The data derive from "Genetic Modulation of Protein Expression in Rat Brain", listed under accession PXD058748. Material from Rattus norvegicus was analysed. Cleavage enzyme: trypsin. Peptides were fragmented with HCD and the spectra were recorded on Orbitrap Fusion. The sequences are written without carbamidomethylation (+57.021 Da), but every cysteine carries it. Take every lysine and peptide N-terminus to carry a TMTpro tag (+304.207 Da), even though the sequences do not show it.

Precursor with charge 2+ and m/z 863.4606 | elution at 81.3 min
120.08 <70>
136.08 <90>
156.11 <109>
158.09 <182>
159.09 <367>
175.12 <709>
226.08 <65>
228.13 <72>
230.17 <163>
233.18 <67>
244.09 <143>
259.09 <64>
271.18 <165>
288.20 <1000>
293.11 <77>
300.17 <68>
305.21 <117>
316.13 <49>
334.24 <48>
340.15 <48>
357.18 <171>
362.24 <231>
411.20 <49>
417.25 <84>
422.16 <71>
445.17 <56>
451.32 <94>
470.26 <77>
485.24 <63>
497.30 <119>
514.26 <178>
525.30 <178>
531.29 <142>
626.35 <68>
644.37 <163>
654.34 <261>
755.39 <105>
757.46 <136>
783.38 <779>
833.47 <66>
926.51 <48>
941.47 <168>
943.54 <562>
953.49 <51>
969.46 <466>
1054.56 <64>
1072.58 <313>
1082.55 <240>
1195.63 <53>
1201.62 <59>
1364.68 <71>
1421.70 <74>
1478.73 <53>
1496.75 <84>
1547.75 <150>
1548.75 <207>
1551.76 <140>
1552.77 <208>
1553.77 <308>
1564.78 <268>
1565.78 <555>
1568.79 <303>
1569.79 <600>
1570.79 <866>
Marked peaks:
175.12  y1 +R
288.20  y2 +I
417.25  y3 +E
531.29  y4 +N
644.37  y5 +L
757.46  y6 +L
943.54  y7 +W
1072.58  y8 +E
1201.62  y9 +E
1364.68  y10 +Y
362.24  b1 +G
525.30  b2 +Y
654.34  b3 +E
783.38  b4 +E
969.46  b5 +W
1082.55  b6 +L
1195.63  b7 +L
158.09  y1-17
271.18  y2-17
514.26  y4-17
926.51  y7-17
1054.56  y8-18
334.24  a1
497.30  a2
626.35  a3
755.39  a4
941.47  a5
226.08  internal NE-18
228.13  internal LN
244.09  internal NE
259.09  internal EE
293.11  internal YE
300.17  internal WL
316.13  internal EW
357.18  internal LNE
422.16  internal YEE
445.17  internal EEW
470.26  internal LLNE
136.08  immonium Y
159.09  immonium W
305.21  cleaved tag
Suggested sequence: GYEEWLLNEIR
Match confidence: secure
Modifications: only the fixed ones; Formula: C73[13C]7H121N17[15N]2O23; Monoisotopic mass: 1724.9058 Da; Mass error: +0.5 ppm; Share of listed intensity explained: 64%; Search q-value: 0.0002; Neutral mass: 1724.907 Da; Residues whose order the peaks leave open: none